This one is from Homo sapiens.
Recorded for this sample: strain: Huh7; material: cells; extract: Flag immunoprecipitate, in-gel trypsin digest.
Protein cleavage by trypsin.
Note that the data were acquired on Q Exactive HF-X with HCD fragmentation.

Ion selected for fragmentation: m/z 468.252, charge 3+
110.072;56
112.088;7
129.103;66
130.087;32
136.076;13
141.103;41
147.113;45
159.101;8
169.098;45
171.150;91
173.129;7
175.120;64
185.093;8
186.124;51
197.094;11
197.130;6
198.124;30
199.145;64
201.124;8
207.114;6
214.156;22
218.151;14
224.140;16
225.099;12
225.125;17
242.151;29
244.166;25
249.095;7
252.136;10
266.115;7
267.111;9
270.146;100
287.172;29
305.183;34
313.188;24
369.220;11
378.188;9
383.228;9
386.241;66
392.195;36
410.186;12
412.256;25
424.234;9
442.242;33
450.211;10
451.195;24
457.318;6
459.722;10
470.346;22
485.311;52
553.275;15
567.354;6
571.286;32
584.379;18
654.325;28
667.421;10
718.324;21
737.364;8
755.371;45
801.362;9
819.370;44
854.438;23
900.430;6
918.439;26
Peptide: TK[Carbamidomethyl]VVVTM[Oxidation]EHSAK
Reliability: toss-up
Other candidates: [Carbamidomethyl]-TKVVVTM[Oxidation]EHSAK (long shot)
The site of the modification is ambiguous.
Precursor neutral mass: 1401.734 Da
Peaks accounted for (first sequence): 147.113 y1, 218.151 y2, 305.183 y3, 442.242 y4, 571.286 y5, 718.324 y6, 819.370 y7, 410.186 y7(2+), 918.439 y8, 459.722 y8(2+), 287.172 b2, 386.241 b3, 485.311 b4, 584.379 b5, 129.103 y1-H2O, 130.087 y1-NH3, 201.124 y2-NH3, 424.234 y4-H2O, 553.275 y5-H2O, 654.325 y6-CH4SO, 755.371 y7-CH4SO, 801.362 y7-H2O, 378.188 y7-CH4SO(2+), 854.438 y8-CH4SO, 900.430 y8-H2O, 270.146 b2-NH3, 567.354 b5-NH3, 667.421 b6-H2O, 457.318 a4, 171.150 int. VV-CO, 199.145 int. VV, 225.099 int. HS, 267.111 int. EH, 110.072 H immonium